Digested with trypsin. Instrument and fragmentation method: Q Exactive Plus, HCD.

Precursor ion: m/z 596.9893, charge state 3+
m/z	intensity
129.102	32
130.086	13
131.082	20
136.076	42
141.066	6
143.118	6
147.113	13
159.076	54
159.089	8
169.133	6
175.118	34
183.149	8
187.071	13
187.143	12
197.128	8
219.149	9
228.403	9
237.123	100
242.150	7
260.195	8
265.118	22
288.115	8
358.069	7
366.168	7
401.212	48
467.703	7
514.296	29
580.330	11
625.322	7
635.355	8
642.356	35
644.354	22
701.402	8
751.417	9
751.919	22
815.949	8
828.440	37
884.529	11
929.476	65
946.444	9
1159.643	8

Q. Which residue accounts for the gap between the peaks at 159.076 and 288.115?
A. Spacing 129.039 -> glutamate (E), residue mass 129.043.

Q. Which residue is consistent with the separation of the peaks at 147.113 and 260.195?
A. The separation is 113.082, consistent with leucine or isoleucine (L/I) at residue mass 113.084.

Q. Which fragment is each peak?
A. y1 +K at 147.113; y2 +L at 260.195; y3^2+ +I at 187.143; y7 at 884.529; y9 +QF at 1159.643; y9^2+ at 580.330; y10^2+ +Q at 644.354; y12^2+ +TL at 751.417; y13^2+ +E at 815.949; b2 +TG at 159.076; b3 +E at 288.115; y1-H2O at 129.102; y1-NH3 at 130.086; y10-H2O^2+ at 635.355; b2-H2O at 141.066; a2 at 131.082

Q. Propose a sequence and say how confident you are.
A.
* TGETLQQFPREEILK [99%]

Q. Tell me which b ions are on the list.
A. b2 and b3.